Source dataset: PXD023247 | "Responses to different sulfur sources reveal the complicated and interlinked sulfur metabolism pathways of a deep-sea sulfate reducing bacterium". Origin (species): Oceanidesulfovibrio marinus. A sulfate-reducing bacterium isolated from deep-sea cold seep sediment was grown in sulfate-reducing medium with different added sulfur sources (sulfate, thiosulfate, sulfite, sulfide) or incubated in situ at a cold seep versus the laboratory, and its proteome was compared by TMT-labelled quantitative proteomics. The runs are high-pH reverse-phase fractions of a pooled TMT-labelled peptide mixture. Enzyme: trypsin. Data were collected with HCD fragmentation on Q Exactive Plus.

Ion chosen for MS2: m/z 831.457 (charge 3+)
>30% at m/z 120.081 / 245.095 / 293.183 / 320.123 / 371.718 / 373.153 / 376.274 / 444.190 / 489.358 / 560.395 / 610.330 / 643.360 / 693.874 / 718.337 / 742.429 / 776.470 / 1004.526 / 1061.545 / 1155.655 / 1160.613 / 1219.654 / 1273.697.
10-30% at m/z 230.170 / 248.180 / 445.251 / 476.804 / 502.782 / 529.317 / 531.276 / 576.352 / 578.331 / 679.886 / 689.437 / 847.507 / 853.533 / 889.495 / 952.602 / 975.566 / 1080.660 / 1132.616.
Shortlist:
  (tmt)-DLANVFDGVIPM(ox)QASEAIK(tmt): 99%
PTMs: a TMT 6/10/11-plex tag on the N-terminus, oxidation on M12 and a TMT 6/10/11-plex tag on K19
Elemental formula: C105[13C]8H184N24[15N]2O34S
Calculated mass: 2491.3398 Da
Bond coverage: 15 of 18
Neutral mass: 2491.349 Da
Order not fixed by the main ion series: D1-A3, P11-M12
Marked peaks: 120.08 F immonium; 230.17 whole tag; 245.10 internal PM(ox); 320.12 internal FDG; 373.15 internal PM(ox)Q; 376.27 y1; 444.19 internal PM(ox)QA; 489.36 y2; 529.32 b3; 560.40 y3; 578.33 y9-CH4SO²⁺; 610.33 y9²⁺; 643.36 b4; 689.44 y4; 742.43 b5; 776.47 y5; 847.51 y6; 889.50 b6; 975.57 y7; 1004.53 b7; 1061.55 b8; 1132.62 a9; 1155.66 y9-CH4SO; 1160.61 b9; 1219.65 y9; 1273.70 b10